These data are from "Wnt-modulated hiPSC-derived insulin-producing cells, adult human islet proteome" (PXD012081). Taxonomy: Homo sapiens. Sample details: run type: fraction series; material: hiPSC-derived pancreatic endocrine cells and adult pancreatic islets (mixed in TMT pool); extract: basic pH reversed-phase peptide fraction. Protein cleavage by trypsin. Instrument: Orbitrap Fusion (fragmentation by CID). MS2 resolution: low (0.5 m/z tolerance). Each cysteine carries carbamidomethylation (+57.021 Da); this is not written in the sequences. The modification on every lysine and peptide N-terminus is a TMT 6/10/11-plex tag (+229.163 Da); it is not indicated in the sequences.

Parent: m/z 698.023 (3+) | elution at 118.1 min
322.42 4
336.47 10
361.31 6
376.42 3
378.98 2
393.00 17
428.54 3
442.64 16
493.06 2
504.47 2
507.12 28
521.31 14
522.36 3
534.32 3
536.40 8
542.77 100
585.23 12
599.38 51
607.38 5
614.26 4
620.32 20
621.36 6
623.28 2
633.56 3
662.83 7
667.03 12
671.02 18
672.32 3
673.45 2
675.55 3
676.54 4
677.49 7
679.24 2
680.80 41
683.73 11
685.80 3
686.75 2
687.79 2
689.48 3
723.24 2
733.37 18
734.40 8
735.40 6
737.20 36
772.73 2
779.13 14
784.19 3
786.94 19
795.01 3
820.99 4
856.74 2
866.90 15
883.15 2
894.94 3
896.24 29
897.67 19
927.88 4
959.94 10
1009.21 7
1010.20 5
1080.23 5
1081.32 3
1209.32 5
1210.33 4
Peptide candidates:
- CGSHLVEALYLVCGER, 99%
Modified residues: only the fixed ones
Formula: C87[13C]4H147N24[15N]O27S2
Share of listed intensity explained: 59%
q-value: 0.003
Observed mass: 2091.047 Da
Residues whose order the peaks leave open: C1-S3
Labelled peaks:
322.42 4 n/a
336.47 10 b4++
361.31 6 n/a
376.42 3 n/a
378.98 2 n/a
393.00 17 b5++
428.54 3 n/a
442.64 16 b6++
493.06 2 n/a
504.47 2 n/a
507.12 28 b7++
521.31 14 y4
522.36 3 y4 iso1
534.32 3 b3
536.40 8 n/a
542.77 100 b8++
585.23 12 n/a
599.38 51 n/a
607.38 5 n/a
614.26 4 n/a
620.32 20 y5
621.36 6 y5 iso1
623.28 2 n/a
633.56 3 n/a
662.83 7 n/a
667.03 12 n/a
671.02 18 b4 or b10-H2O++
672.32 3 n/a
673.45 2 n/a
675.55 3 n/a
676.54 4 n/a
677.49 7 n/a
679.24 2 n/a
680.80 41 b10++
683.73 11 n/a
685.80 3 n/a
686.75 2 n/a
687.79 2 n/a
689.48 3 n/a
723.24 2 n/a
733.37 18 y6
734.40 8 y6 iso1
735.40 6 n/a
737.20 36 b11++
772.73 2 n/a
779.13 14 n/a
784.19 3 b5
786.94 19 n/a
795.01 3 n/a
820.99 4 n/a
856.74 2 n/a
866.90 15 b13++
883.15 2 n/a
894.94 3 b14++
896.24 29 y7
897.67 19 n/a
927.88 4 n/a
959.94 10 b15++
1009.21 7 n/a
1010.20 5 n/a
1080.23 5 n/a
1081.32 3 n/a
1209.32 5 n/a
1210.33 4 n/a